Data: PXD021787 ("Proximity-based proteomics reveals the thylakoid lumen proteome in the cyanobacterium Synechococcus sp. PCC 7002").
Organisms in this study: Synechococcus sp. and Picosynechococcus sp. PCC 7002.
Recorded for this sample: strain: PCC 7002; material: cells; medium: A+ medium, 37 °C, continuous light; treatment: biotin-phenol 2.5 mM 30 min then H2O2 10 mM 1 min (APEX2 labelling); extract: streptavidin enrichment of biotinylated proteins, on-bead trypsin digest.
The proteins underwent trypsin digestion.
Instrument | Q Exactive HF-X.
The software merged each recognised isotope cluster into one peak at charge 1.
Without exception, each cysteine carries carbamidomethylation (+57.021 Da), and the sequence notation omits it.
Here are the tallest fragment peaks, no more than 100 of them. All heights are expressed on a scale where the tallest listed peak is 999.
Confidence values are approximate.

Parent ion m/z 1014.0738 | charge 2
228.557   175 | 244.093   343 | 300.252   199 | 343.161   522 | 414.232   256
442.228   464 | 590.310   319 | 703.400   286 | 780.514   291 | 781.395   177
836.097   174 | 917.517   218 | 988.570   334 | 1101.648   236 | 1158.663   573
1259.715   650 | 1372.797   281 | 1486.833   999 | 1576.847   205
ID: VVDGAVNLTGIATLLSGEGLK
Confidence: 99%
Competing matches: none found
Modified residues: none
Calculated mass: 2026.1310 Da
Bonds covered: 10 of 20
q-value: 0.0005
Observed mass: 2026.133 Da
Residues the ladder does not order: V1-A5, T13-L14, S16-K21
Assigned peaks:
244.093,internal DGA
343.161,internal VDGA
414.232,a5+
442.228,b5+
590.310,y6+
703.400,y7+
917.517,y9+
988.570,y10+
1101.648,y11+
1158.663,y12+
1259.715,y13+
1372.797,y14+
1486.833,y15+